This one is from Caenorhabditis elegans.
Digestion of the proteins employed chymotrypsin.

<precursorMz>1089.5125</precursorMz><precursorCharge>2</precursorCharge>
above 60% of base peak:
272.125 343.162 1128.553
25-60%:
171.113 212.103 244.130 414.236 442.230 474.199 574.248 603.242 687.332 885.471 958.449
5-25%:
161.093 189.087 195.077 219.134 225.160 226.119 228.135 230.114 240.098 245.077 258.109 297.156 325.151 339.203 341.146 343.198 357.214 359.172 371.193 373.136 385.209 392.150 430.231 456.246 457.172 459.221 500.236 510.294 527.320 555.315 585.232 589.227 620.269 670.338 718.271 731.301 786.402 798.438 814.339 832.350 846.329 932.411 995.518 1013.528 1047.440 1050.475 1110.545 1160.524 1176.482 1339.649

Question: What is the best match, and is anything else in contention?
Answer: AVGDVIDKSQDPNFDEQTSL (confidence 0.99)

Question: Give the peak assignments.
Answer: 219.134 y2, 1050.475 y9, 171.113 b2, 228.135 b3, 343.162 b4, 442.230 b5, 555.315 b6, 670.338 b7, 798.438 b8, 885.471 b9, 1013.528 b10, 1128.553 b11, 1339.649 b13, 430.231 y4-H2O, 325.151 b4-H2O, 995.518 b10-H2O, 1110.545 b11-H2O, 414.236 a5, 527.320 a6, 272.125 internal-VGD, 341.146 internal-QDP, 357.214 internal-IDK, 359.172 internal-PNF, 371.193 internal-VGDV, 373.136 internal-DEQ, 385.209 internal-GDVI, 459.221 internal-DKSQ, 474.199 internal-DPNF, 603.242 internal-PNFDE, 731.301 internal-PNFDEQ

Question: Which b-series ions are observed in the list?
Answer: b2, b3, b4, b5, b6, b7, b8, b9, b10, b11 and b13.

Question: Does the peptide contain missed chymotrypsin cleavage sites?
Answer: 1 missed: after F14.